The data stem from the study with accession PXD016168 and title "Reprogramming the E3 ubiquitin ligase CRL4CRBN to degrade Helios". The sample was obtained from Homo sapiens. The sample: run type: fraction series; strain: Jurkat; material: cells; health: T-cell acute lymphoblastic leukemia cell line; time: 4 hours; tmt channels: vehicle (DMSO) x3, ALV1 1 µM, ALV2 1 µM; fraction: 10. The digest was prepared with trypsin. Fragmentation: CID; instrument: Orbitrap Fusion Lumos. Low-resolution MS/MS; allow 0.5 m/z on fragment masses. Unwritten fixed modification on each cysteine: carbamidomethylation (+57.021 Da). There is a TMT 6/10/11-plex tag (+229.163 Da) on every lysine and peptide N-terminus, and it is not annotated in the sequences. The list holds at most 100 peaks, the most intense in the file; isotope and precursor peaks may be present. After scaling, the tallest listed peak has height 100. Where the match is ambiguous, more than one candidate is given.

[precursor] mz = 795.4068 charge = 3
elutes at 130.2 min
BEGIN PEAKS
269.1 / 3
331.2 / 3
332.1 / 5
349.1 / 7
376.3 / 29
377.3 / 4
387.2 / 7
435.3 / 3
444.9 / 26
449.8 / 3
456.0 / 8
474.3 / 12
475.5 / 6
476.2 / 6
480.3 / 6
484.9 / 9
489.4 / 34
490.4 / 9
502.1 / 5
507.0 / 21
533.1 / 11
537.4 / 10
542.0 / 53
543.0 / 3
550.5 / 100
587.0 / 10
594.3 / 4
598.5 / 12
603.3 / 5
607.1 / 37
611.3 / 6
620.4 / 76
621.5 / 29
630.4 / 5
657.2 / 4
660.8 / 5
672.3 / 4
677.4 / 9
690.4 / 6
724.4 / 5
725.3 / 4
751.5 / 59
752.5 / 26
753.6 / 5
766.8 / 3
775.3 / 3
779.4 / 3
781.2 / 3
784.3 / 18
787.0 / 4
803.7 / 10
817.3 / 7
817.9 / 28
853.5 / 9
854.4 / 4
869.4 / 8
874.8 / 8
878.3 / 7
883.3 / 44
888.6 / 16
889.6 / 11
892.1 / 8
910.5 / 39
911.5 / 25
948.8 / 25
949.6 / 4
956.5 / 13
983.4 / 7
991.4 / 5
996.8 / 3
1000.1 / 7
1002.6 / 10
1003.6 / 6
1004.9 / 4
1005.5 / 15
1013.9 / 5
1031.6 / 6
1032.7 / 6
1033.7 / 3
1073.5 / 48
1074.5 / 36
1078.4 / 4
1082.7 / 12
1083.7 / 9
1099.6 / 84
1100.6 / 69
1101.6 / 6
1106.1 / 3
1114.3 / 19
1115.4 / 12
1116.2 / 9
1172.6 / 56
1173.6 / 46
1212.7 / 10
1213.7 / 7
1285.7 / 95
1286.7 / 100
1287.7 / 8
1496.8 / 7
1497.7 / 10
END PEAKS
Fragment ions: 376.3 (y1 +K), 489.4 (y2 +L), 620.4 (y3 +M), 751.5 (y4 +M), 888.6 (y5 +H), 444.9 (y5²⁺), 1002.6 (y6 +N), 1099.6 (y7 +P), 550.5 (y7²⁺), 1212.7 (y8 +L), 607.1 (y8²⁺), 956.5 (y14²⁺), 474.3 (b2 +ED), 603.3 (b3 +E), 690.4 (b4 +S), 853.5 (b5 +Y), 910.5 (b6 +G), 1073.5 (b7 +Y), 537.4 (b7²⁺), 1172.6 (b8 +V), 587.0 (b8²⁺), 1285.7 (b9 +L), 1496.8 (b11 +PN), 883.3 (b13²⁺ +HM), 948.8 (b14²⁺ +M), 1082.7 (y7-NH3), 672.3 (b4-H2O), 331.2 (a1), 377.3 (y1 M+1), 490.4 (y2 M+1), 621.5 (y3 M+1), 752.5 (y4 M+1), 854.4 (b5 M+1), 889.6 (y5 M+1), 911.5 (b6 M+1), 1003.6 (y6 M+1), 1074.5 (b7 M+1), 1083.7 (y7-NH3 M+1), 1100.6 (y7 M+1), 1173.6 (b8 M+1), 1213.7 (y8 M+1)
Rank 1: EDESYGYVLPNHMMLK
How sure: near certain
Modifications: only the fixed ones
Chemical formula: C101[13C]8H168N22[15N]2O31S2
Calculated monoisotopic mass: 2383.1958 Da
Precursor error: +1.2 ppm
Explained intensity: 67%
Bonds covered: 14 of 15
From protein: Exosome complex component 10 (EXOSC10, Q01780)
Protein's organism: Homo sapiens
Neutral mass: 2383.199 Da
Residues whose order the peaks leave open: E1-D2